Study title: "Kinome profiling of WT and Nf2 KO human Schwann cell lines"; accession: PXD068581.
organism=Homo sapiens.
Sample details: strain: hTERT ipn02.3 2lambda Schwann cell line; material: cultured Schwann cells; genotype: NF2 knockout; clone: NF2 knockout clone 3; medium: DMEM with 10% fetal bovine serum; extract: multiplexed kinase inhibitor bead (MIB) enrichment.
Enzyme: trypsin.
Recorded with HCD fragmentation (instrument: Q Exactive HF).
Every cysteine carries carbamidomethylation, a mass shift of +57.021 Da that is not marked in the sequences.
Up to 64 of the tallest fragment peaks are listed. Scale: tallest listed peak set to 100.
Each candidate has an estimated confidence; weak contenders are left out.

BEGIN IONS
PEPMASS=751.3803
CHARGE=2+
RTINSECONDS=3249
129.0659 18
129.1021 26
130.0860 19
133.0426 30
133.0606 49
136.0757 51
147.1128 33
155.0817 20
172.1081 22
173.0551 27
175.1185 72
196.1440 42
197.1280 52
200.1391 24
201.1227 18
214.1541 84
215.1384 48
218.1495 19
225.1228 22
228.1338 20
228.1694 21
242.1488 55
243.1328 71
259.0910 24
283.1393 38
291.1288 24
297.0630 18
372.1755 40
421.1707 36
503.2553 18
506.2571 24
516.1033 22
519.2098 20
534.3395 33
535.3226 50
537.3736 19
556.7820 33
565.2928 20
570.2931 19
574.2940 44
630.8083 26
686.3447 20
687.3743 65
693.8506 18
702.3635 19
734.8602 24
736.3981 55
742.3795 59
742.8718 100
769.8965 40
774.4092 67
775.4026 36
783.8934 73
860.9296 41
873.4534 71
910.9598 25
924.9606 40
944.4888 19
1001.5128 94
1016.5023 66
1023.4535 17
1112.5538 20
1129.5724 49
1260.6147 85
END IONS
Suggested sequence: QIMQGAHSDFIVR
ID confidence: near certain, 99%
Close rivals: nothing close
PTMs: none
Molecular formula: C65H104N20O19S
Intensity explained: 37%
Bond coverage: 8 of 12
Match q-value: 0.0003
Taxon: Homo sapiens
Order not shown by the fragments: Q1-I2, S8-D9, F10-V12
Labelled peaks: 175.1185: y1+, 214.1541: a2+, 225.1228: b2-NH3+, 242.1488: b2+, 534.3395: y4+, 556.7820: y10-NH3++, 565.2928: y10++, 630.8083: y11++, 736.3981: y6+, 742.3795: parent-H2O++, 742.8718: parent-NH3++, 873.4534: y7+, 944.4888: y8+, 1001.5128: y9+, 1112.5538: y10-NH3+, 1129.5724: y10+, 1260.6147: y11+